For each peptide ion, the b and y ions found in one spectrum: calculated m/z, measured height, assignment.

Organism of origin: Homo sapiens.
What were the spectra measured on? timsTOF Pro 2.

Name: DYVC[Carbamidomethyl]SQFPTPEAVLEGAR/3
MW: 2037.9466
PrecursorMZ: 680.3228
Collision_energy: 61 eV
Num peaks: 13
279.10 591 b2+
378.17 999 b3+
432.22 567 y4+
545.30 448 y5+
644.37 192 y6+
707.87 480 y13++
715.41 536 y7+
753.29 336 b6+
844.45 200 y8+
900.36 376 b7+
941.51 847 y9+
1042.55 240 y10+
1139.61 496 y11+

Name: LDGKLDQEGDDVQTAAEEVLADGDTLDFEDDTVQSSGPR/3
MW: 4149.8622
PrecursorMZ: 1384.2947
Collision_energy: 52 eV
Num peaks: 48
175.12 814 y1+
329.19 639 y3+
414.23 844 b4+
416.22 402 y8++
416.23 412 y4+
503.26 700 y5+
527.32 639 b5+
593.76 587 b11++
631.32 422 y6+
642.35 546 b6+
643.30 762 b12++
669.30 752 y12++
707.33 639 b13++
730.38 93 y7+
757.85 608 b14++
770.40 556 b7+
793.37 752 b15++
828.89 793 b16++
831.43 391 y8+
891.39 762 y16++
893.41 721 b17++
899.45 546 b8+
946.46 494 y9+
956.47 93 b9+
957.93 999 b18++
1007.47 288 b19++
1061.49 649 y10+
1071.50 422 b10+
1185.55 402 b23++
1186.52 422 b11+
1190.53 917 y11+
1285.59 247 b12+
1337.60 474 y12+
1369.62 762 y26++
1407.64 402 b27++
1413.65 731 b13+
1452.62 93 y13+
1514.70 453 b14+
1565.71 515 y14+
1585.73 237 b15+
1656.77 360 b16+
1666.76 494 y15+
1781.78 113 y16+
1785.81 618 b17+
1838.80 577 y17+
1911.85 93 b36++
1914.86 288 b18+
1953.83 330 y18+

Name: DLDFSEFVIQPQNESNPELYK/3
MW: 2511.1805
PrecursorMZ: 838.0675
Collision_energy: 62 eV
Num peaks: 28
229.12 438 b2+
310.18 273 y2+
325.18 127 y5++
344.15 358 b3+
423.26 327 y3+
491.21 241 b4+
547.26 127 y9++
552.30 219 y4+
578.25 149 b5+
611.29 212 y10++
649.36 450 y5+
659.82 596 y11++
707.29 469 b6+
723.85 228 y12++
763.40 295 y6+
780.39 32 y13++
850.43 282 y7+
854.36 999 b7+
903.46 155 y15++
953.43 155 b8+
979.47 244 y8+
1066.51 108 b9+
1093.52 285 y9+
1221.57 82 y10+
1318.63 593 y11+
1446.69 86 y12+
1559.77 155 y13+
1658.84 124 y14+

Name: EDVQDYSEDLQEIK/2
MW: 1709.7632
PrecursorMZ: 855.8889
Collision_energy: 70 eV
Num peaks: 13
245.08 78 b2+
260.20 469 y2+
344.15 452 b3+
517.30 999 y4+
587.23 391 b5+
630.38 243 y5+
745.41 174 y6+
750.29 617 b6+
874.45 547 y7+
961.48 417 y8+
1124.55 686 y9+
1239.57 321 y10+
1367.63 669 y11+

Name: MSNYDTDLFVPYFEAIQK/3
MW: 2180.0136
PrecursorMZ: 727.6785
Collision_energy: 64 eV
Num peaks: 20
275.17 648 y2+
333.12 351 b3+
388.26 306 y3+
459.29 417 y4+
496.19 266 b4+
498.26 477 y8++
547.80 367 y9++
588.34 412 y5+
611.21 181 b5+
621.33 251 y10++
712.26 271 b6+
735.39 562 y12++
735.40 442 y6+
827.29 271 b7+
898.47 582 y7+
940.37 156 b8+
995.52 999 y8+
1087.44 115 b9+
1094.59 221 y9+
1241.66 191 y10+

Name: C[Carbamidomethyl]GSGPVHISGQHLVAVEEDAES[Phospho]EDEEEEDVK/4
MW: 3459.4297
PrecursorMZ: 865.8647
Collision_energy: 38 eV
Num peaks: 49
147.11 882 y1+
218.06 170 b2+
246.18 999 y2+
305.09 60 b3+
310.15 9 y5++
348.15 35 b7++
361.21 54 y3+
362.11 23 b4+
404.69 19 b8++
439.19 11 y7++
459.17 22 b5+
476.72 38 b10++
490.25 137 y4+
540.75 33 b11++
558.23 40 b6+
609.28 392 b12++
619.29 170 y5+
665.82 143 b13++
695.29 132 b7+
709.25 18 y11++
715.35 147 b14++
748.34 185 y6+
750.87 124 b15++
800.41 67 b16++
802.28 20 y13++
808.38 52 b8+
864.93 34 b17++
877.38 42 y7+
895.41 45 b9+
929.45 38 b18++
952.43 56 b10+
986.96 10 b19++
992.41 139 y8+
1016.38 14 y17++
1022.48 18 b20++
1080.49 261 b11+
1121.45 38 y9+
1122.45 31 y19++
1217.55 35 b12+
1235.02 19 b23++
1283.52 11 y22++
1288.45 40 y10+
1330.63 34 b13+
1383.58 4 y24++
1429.70 39 b14+
1488.53 13 y12+
1500.74 9 b15+
1599.81 24 b16+
1728.85 8 b17+

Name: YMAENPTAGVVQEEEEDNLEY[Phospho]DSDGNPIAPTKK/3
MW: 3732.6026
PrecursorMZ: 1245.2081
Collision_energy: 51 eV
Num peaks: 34
147.11 333 y1+
275.21 197 y2+
295.11 211 b2+
366.15 344 b3+
376.26 240 y3+
463.28 297 y9++
473.31 999 y4+
495.19 104 b4+
544.35 498 y5+
609.23 32 b5+
657.43 186 y6+
706.29 186 b6+
743.33 337 y13++
754.48 662 y7+
864.40 218 y15++
868.53 161 y8+
878.37 158 b8+
921.42 179 y16++
925.55 279 y9+
935.39 143 b9+
1034.46 179 b10+
1040.57 168 y10+
1043.45 269 y18++
1133.53 47 b11+
1242.63 32 y12+
1390.63 82 b13+
1428.63 190 y25++
1485.66 125 y13+
1514.67 79 y27++
1519.67 68 b14+
1563.20 118 y28++
1614.70 64 y14+
1841.83 154 y16+
1956.86 36 y17+

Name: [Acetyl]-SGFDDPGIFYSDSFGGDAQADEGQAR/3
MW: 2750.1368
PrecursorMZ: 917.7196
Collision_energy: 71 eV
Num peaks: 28
246.16 189 y2+
334.14 347 b3+
374.21 283 y3+
431.24 815 y4+
449.17 329 b4+
560.28 635 y5+
564.19 283 b5+
587.76 333 y12++
661.25 203 b6+
675.31 508 y6+
718.27 261 b7+
746.34 999 y7+
762.32 338 y15++
831.35 643 b8+
874.40 274 y8+
945.44 382 y9+
978.42 283 b9+
1060.47 198 y10+
1094.48 283 y21++
1117.49 50 y11+
1174.51 423 y12+
1321.58 130 y13+
1408.61 153 y14+
1523.64 149 y15+
1610.67 270 y16+
1691.69 45 b16+
1773.73 81 y17+
1920.80 126 y18+

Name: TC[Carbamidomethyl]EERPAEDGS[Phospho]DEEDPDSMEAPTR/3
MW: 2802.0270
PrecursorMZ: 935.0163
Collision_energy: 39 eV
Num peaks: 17
175.12 605 y1+
276.17 586 y2+
373.22 568 y3+
444.26 596 y4+
573.30 467 y5+
676.27 431 b5+
704.34 412 y6+
791.37 641 y7+
844.36 532 b7+
906.40 403 y8+
973.40 440 b8+
1003.45 999 y9+
1088.43 440 b9+
1118.48 266 y10+
1247.52 678 y11+
1427.48 412 b12+
1800.59 284 b15+